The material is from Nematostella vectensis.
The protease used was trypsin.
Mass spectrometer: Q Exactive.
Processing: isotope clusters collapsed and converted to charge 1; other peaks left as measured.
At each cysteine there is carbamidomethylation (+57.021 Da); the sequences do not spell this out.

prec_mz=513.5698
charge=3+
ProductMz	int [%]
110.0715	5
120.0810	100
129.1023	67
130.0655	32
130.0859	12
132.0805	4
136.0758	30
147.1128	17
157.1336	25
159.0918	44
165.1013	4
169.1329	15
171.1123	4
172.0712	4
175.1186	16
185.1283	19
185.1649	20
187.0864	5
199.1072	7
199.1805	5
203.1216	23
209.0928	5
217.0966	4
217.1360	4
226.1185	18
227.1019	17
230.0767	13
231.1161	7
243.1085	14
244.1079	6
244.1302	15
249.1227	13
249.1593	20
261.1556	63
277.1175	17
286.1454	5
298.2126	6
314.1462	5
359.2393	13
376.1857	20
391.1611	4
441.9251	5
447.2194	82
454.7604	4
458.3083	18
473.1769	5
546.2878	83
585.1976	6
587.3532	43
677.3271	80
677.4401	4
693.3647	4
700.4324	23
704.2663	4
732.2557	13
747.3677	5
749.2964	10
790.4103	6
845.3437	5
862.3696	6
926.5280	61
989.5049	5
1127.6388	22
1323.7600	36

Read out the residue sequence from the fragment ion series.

A precursor at m/z 513.5698 with charge 3+ means a neutral mass of 1537.688 Da.

y ions, from the C-terminus, starting at water plus a proton (19.018):
y1 147.1128: +128.0950 = K
y2 261.1556: +114.0428 = N
y3 376.1857: +115.0301 = D
y4 447.2194: +71.0337 = A
y5 546.2878: +99.0684 = V
y6 677.3271: +131.0393 = M
y7 790.4103: +113.0832 = L/I
Interval from the last y ion to the full peptide (MH+): 748.28 = an unassigned stretch

b ladder, starting at 1.007 for a proton, read from the N-terminus:
b2 277.1175: +276.1102 = a gap that could be E + F
b3 391.1611: +114.0436 = N
b 749.2964: +358.1353 = an unassigned stretch
b 862.3696: +113.0732 = L/I

What the steps support is <276.1102>N<358.1353>LMVADNK; they leave the rest open. L is written for L/I.

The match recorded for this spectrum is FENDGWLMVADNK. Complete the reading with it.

FE weighs 276.111, for the gap of 276.1102.
DGW weighs 358.128, for the gap of 358.1353.
Its calculated mass is 1537.687 Da, and the precursor gives 1537.688.

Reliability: 99%
Peak assignments: imm(F) = 120.0810, y1-18 = 129.1023, y1-17 = 130.0859, y1 = 147.1128, imm(W) = 159.0918, internal VA = 171.1123, internal MV-28 = 203.1216, internal ND = 230.0767, internal MV = 231.1161, internal GW = 244.1079, y2-17 = 244.1302, a2 = 249.1227, y2 = 261.1556, b2 = 277.1175, y3 = 376.1857, b3 = 391.1611, y4 = 447.2194, internal NDGW = 473.1769, y5 = 546.2878, y6 = 677.3271, b6-17 = 732.2557, b6 = 749.2964, y7 = 790.4103, b7-17 = 845.3437, b7 = 862.3696